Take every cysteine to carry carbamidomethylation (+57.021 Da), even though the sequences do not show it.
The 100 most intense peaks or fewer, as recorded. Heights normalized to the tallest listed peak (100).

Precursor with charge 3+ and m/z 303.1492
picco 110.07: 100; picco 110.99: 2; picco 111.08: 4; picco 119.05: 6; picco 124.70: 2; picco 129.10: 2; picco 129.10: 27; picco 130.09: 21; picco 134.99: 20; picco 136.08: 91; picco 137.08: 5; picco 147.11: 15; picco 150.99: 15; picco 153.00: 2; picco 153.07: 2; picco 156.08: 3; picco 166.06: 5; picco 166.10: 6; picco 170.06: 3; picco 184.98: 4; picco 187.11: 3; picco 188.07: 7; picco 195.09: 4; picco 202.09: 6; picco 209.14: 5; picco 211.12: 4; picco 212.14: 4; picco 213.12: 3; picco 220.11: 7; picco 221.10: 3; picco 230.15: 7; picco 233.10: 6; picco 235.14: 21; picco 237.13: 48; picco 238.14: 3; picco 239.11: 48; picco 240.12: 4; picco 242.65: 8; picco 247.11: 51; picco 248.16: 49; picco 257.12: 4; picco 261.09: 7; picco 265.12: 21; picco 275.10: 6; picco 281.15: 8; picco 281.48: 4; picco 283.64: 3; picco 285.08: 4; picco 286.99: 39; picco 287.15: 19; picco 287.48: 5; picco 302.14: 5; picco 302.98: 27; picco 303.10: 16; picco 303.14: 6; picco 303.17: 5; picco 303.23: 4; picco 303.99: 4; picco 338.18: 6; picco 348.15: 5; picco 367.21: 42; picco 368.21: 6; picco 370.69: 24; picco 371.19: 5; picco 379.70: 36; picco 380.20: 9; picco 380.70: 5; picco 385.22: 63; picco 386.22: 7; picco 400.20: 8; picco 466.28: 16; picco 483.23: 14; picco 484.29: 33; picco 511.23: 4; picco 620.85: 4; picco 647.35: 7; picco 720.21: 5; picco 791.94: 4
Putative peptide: MEYVHTK
Confidence: near certain, 99%
Not ruled out: none
Elemental formula: C40H62N10O12S | Theoretical neutral mass: 906.4269 Da | Bonds covered: 5 of 6 | Organism: Homo sapiens | Observed mass: 906.426 Da
Peak identities: 110.07 is imm. H, 111.08 is imm. H 13C, 129.10 is y1-H2O, 130.09 is y1-NH3, 136.08 is imm. Y, 137.08 is imm. Y 13C, 147.11 is y1, 209.14 is VH-CO internal, 211.12 is HT-CO internal, 221.10 is HT-H2O internal, 230.15 is y2-H2O, 233.10 is a2, 237.13 is VH internal, 238.14 is VH internal 13C, 239.11 is HT internal, 240.12 is HT internal 13C, 242.65 is y4^2, 248.16 is y2, 261.09 is b2, 338.18 is VHT internal, 367.21 is y3-H2O, 368.21 is y3-H2O 13C, 379.70 is y6-H2O^2, 380.20 is y6-H2O^2 13C, 380.70 is y6-H2O^2 13C2, 385.22 is y3, 386.22 is y3 13C, 400.20 is YVH internal, 466.28 is y4-H2O, 484.29 is y4, 647.35 is y5

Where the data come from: The biological source of the sample is Homo sapiens. The digest was prepared with trypsin. The fragmentation method was HCD.